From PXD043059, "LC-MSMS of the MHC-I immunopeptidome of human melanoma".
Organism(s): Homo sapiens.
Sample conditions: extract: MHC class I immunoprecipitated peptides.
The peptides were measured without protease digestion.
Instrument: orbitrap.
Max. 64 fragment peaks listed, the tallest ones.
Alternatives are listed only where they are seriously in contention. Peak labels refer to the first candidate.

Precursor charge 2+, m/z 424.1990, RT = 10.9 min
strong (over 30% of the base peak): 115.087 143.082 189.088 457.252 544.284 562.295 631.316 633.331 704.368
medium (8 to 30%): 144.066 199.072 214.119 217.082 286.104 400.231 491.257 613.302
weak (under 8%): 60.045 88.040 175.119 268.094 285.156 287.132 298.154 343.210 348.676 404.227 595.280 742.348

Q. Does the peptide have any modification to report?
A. No, there is none to report.

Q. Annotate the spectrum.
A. 175.119 = y(1) +R, 343.210 = y(3) +PA, 400.231 = y(4) +G, 457.252 = y(5) +G, 544.284 = y(6) +S, 631.316 = y(7) +S, 217.082 = b(2) +DT, 613.302 = y(7)-H2O, 199.072 = b(2)-H2O, 286.104 = b(3)-H2O, 88.040 = a(1), 189.088 = a(2), 60.045 = imm. S

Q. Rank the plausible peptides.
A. DTSSGGPAR 99%

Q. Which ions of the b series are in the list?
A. b2.

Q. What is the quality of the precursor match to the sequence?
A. Taking 424.1989 as the calculated m/z, the error equals +0.3 ppm.

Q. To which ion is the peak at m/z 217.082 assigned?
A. The identity of the m/z 217.082 peak is b(2): the first 2 residues (DT), charge 1+.